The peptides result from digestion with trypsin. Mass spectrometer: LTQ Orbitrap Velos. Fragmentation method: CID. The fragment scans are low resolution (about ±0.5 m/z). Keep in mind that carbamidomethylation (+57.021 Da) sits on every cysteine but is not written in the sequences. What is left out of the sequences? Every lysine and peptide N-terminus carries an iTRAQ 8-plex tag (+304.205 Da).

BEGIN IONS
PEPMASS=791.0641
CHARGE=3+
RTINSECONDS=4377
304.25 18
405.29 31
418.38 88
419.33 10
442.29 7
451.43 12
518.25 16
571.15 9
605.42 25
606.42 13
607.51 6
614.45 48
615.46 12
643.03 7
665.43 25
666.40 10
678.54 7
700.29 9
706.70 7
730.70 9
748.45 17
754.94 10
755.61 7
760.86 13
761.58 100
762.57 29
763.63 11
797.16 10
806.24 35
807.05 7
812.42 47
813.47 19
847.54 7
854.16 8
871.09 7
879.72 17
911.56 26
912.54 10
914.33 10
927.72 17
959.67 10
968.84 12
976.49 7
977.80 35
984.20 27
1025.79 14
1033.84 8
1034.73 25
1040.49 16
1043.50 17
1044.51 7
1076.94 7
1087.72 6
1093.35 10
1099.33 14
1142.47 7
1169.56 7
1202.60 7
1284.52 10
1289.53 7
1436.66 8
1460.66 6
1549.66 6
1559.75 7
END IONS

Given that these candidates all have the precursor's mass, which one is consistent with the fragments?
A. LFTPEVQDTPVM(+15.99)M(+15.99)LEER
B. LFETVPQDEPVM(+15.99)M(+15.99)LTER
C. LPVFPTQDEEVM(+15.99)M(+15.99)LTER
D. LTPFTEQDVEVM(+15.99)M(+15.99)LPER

Pick C, LPVFPTQDEEVM(+15.99)M(+15.99)LTER. Matched ions (b and y): 6 for A, 10 for B, 22 for C and 5 for D.

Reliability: firm
Matched peaks: 304.25 [y2], 405.29 [y3], 418.38 [b1], 419.33 [b1 M+1], 518.25 [y4], 614.45 [b3], 615.46 [b3 M+1], 643.03 [y10²⁺], 665.43 [y5], 748.45 [y12-H2O²⁺], 761.58 [b4], 762.57 [b4 M+1], 797.16 [y13-H2O²⁺], 806.24 [y13²⁺], 812.42 [y6], 813.47 [y6 M+1], 854.16 [b12²⁺], 879.72 [y14²⁺], 911.56 [y7], 912.54 [y7 M+1], 927.72 [b13²⁺], 959.67 [b6], 977.80 [y16²⁺], 984.20 [b14²⁺], 1025.79 [b15-H2O²⁺], 1034.73 [b15²⁺], 1040.49 [y8], 1087.72 [b7], 1099.33 [b16²⁺], 1169.56 [y9], 1202.60 [b8], 1284.52 [y10], 1559.75 [b11]